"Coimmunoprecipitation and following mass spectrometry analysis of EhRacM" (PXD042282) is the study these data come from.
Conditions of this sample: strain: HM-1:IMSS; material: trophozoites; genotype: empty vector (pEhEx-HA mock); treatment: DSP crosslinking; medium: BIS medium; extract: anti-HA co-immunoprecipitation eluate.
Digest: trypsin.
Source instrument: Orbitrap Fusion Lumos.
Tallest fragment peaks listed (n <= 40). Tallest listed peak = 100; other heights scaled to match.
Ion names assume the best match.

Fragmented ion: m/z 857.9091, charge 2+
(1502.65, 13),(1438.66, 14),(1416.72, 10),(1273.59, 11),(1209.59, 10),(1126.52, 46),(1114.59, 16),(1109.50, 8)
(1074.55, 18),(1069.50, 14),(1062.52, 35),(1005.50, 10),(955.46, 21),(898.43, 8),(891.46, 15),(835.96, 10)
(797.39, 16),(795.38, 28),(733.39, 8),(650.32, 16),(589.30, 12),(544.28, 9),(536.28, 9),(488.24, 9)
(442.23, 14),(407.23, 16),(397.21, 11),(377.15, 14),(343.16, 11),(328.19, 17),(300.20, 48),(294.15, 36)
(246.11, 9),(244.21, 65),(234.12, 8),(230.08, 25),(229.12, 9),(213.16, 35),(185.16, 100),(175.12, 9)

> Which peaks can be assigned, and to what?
{"y2": 294.15, "y3": 407.23, "y4": 536.28, "y5": 650.32, "y6": 797.39, "y7": 898.43, "y8": 955.46, "y9": 1069.50, "y10": 1126.52, "y11": 1273.59, "y13": 1502.65, "b2": 213.16, "b3": 328.19, "b4": 442.23, "b5": 589.30, "y6-CH4SO": 733.39, "y8-CH4SO": 891.46, "y9-CH4SO": 1005.50, "y10-CH4SO": 1062.52, "y10-NH3": 1109.50, "y11-CH4SO": 1209.59, "y13-CH4SO": 1438.66, "a2": 185.16, "internal-ID": 229.12, "internal-DN": 230.08, "internal-IDN": 343.16, "internal-DNF": 377.15}

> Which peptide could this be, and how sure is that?
VIDNFGNGTFNEIM(ox)K - 99%

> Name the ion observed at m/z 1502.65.
The identity of the m/z 1502.65 peak is y13: the last 13 residues (DNFGNGTFNEIMK), charge 1+.

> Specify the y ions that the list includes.
y2, y3, y4, y5, y6, y7, y8, y9, y10, y11 and y13.

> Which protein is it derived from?
Diaphanous protein, homolog 2, putative (EHI_197550, C4LVH1), residues 20 to 34.

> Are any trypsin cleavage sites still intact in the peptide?
No.